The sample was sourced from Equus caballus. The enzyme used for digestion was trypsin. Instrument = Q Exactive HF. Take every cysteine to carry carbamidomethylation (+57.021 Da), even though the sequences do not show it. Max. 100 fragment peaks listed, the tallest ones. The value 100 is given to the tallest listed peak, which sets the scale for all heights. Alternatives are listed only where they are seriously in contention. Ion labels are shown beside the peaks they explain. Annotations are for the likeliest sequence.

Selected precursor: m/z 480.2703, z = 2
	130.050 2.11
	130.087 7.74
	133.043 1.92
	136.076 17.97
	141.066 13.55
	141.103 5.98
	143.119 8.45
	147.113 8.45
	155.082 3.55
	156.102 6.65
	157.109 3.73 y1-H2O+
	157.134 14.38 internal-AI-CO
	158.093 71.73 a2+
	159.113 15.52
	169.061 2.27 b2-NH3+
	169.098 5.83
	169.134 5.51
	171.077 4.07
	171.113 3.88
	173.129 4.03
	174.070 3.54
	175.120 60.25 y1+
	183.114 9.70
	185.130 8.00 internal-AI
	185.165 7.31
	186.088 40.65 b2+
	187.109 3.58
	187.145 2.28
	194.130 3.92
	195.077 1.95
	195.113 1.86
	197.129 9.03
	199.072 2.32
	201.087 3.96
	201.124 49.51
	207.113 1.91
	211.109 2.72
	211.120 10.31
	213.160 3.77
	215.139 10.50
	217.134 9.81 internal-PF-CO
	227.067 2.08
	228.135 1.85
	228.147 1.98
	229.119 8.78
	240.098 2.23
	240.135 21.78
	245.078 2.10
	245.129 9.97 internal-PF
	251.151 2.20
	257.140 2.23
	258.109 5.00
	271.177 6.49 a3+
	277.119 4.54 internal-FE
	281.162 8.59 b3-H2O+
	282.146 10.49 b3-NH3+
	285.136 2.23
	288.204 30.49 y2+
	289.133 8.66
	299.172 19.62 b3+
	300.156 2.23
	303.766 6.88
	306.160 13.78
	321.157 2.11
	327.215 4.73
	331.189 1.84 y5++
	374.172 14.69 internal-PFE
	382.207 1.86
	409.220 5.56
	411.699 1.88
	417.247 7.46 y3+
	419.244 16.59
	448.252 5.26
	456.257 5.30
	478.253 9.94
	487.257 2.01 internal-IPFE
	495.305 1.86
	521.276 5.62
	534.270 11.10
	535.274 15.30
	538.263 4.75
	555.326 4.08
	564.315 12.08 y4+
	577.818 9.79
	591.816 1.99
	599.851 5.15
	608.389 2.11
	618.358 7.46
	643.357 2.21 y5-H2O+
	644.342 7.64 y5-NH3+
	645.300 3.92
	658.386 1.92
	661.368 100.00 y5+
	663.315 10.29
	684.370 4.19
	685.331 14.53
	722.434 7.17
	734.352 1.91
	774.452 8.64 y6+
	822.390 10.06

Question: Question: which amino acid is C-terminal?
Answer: R, that is, arginine.

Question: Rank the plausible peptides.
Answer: {"NAIPFELR": "almost certain"}
Another precursor seems to contribute: ARVEVERDNLAEDIMR/4 at m/z 479.75, with b2+ 228.15, y2+ 306.16, b3+ 327.22, y3+ 419.24, b4+ 456.26, y4+ 534.27, b5+ 555.33, y5+ 663.32, b6+ 684.37, y6+ 734.35